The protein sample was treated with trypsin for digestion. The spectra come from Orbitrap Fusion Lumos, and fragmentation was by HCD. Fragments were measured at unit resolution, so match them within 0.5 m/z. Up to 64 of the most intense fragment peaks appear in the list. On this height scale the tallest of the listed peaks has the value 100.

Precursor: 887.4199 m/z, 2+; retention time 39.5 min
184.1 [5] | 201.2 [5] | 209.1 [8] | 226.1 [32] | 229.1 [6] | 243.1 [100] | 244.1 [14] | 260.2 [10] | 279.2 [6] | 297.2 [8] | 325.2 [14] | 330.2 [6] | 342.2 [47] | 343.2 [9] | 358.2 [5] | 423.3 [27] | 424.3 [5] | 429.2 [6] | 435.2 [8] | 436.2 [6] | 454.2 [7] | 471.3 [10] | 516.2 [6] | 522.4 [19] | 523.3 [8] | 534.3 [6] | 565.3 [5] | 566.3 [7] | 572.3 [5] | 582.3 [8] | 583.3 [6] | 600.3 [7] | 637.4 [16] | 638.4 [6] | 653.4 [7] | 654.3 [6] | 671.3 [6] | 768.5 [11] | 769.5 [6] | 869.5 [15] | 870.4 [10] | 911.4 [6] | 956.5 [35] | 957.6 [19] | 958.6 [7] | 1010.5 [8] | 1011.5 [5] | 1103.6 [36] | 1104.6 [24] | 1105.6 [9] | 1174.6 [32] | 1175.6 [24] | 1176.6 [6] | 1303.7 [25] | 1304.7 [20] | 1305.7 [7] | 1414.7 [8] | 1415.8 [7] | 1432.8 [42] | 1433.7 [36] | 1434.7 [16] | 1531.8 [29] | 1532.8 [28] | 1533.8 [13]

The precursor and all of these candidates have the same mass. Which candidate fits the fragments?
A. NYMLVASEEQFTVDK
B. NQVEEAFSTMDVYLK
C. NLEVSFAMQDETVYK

B
Matched b and y fragment ions: 1 for A, 18 for B and 0 for C.

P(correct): 0.99
Marked peaks:
226.1,b2-NH3
243.1,b2
260.2,y2
325.2,b3-NH3
342.2,b3
423.3,y3
424.3,y3 M+1
435.2,y7++
454.2,b4-NH3
471.3,b4
522.4,y4
523.3,y4 M+1
572.3,a5
582.3,b5-H2O
600.3,b5
637.4,y5
638.4,y5 M+1
653.4,b6-H2O
671.3,b6
768.5,y6
769.5,y6 M+1
869.5,y7
870.4,y7 M+1
956.5,y8
957.6,y8 M+1
1103.6,y9
1104.6,y9 M+1
1174.6,y10
1175.6,y10 M+1
1303.7,y11
1304.7,y11 M+1
1414.7,y12-H2O
1432.8,y12
1433.7,y12 M+1
1531.8,y13
1532.8,y13 M+1